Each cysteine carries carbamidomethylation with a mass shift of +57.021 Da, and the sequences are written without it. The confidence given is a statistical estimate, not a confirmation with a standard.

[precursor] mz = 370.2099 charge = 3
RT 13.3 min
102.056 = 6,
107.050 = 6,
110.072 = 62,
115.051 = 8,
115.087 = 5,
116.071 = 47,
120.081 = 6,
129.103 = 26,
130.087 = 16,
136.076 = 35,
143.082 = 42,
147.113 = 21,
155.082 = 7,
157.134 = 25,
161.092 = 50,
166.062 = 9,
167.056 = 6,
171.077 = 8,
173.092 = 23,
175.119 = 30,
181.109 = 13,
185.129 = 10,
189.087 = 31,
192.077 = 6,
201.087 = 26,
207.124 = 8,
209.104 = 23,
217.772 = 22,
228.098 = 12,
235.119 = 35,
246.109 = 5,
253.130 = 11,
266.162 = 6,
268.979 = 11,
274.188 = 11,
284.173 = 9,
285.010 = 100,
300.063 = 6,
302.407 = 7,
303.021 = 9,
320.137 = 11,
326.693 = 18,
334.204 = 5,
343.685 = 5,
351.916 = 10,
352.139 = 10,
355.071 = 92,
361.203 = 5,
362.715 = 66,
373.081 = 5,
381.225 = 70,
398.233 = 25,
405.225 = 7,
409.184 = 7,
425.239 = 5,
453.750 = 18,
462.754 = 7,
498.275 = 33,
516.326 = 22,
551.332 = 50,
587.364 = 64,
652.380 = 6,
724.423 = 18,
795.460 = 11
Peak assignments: y_5++ (362.715) | y_4 (587.364) | imm(H) (110.072) | y_8++ (498.275) | y_1 (175.119) | y_6++ (398.233) | a_2 (157.134) | y_3 (516.326) | y_5 (724.423) | y_7-H2O++ (453.750) | y_2 (274.188) | y_6 (795.460) | b_2 (185.129) | y_7++ (462.754) | int(AEAH) (409.184) | imm(E) (102.056)
Peptide: LAEAHAK[GG]VR [fairly high, 90%]
Elemental formula: C47H81N17O14
Calculated mass: 1107.6149 Da
Error: -6.3 ppm
Share of listed intensity explained: 30%
Backbone bonds with an ion: 8 of 8
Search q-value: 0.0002
Protein match: DNA replication licensing factor MCM4 (MCM4, P33991)
Protein's organism: Homo sapiens
Measured neutral mass: 1107.608 Da
Stretches of unproven order: none

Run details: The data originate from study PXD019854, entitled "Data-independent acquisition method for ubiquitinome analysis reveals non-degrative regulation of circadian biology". The sample derives from Homo sapiens. Sample conditions: strain: U2OS; material: cells; treatment: MG132 (proteasome inhibitor); dose: 10 µM; time: 4 h; medium: DMEM with 10% fetal bovine serum; extract: diGly (K-ε-GG) antibody enrichment; fraction: pool P1. Protease for the digest: trypsin. Note that the data were acquired on Q Exactive with HCD fragmentation.